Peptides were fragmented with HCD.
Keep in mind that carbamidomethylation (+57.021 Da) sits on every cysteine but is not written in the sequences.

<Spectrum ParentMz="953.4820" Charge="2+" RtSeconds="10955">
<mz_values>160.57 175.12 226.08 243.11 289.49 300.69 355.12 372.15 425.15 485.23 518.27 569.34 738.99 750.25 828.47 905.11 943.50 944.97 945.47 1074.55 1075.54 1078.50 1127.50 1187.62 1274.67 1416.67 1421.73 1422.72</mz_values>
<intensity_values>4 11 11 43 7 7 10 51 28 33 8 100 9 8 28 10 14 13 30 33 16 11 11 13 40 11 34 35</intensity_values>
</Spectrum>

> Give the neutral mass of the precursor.
From (m/z − 1.00728) × 2 we get 1904.949 Da.

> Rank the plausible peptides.
1) NQELFSLMDMKPPISR	99%

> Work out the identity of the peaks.
175.12: y1 | 226.08: b2-NH3 | 243.11: b2 | 355.12: b3-NH3 | 372.15: b3 | 485.23: b4 | 569.34: y5 | 828.47: y7 | 943.50: y8 | 944.97: precursor-NH3++ | 1074.55: y9 | 1078.50: b9 | 1187.62: y10 | 1274.67: y11 | 1416.67: b12-H2O | 1421.73: y12 | 1422.72: y12 13C